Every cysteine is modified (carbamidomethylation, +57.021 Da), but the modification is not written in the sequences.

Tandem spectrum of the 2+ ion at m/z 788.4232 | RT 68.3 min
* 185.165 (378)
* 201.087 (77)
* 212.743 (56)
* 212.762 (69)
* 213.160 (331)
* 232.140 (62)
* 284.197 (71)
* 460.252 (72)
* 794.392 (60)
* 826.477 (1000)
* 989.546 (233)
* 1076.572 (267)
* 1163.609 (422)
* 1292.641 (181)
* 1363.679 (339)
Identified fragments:
y2+	232.140
y4+	460.252
y8+	826.477
y9+	989.546
y10+	1076.572
y11+	1163.609
y12+	1292.641
y13+	1363.679
b2+	213.160
b3+	284.197
a2+	185.165
int AE	201.087
Assignment: LVAESSYPAVVVEGR
Posterior probability: 0.99
Next best: none
Mods: none
Calculated mass: 1574.8304 Da
Precursor error: +0.9 ppm
Bonds covered: 8 of 14
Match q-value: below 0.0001
Protein: Cytidylate kinase (cmk, A0AAD3X681)
Neutral mass: 1574.832 Da
Order taken from the database: L1-V2, P8-V11, V12-E13, G14-R15

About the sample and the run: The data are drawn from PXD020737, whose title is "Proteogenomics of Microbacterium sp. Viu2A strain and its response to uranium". Organism: Microbacterium sp. Experimental condition: strain: Viu2A. The enzyme used for digestion was trypsin. Acquired on Q Exactive HF.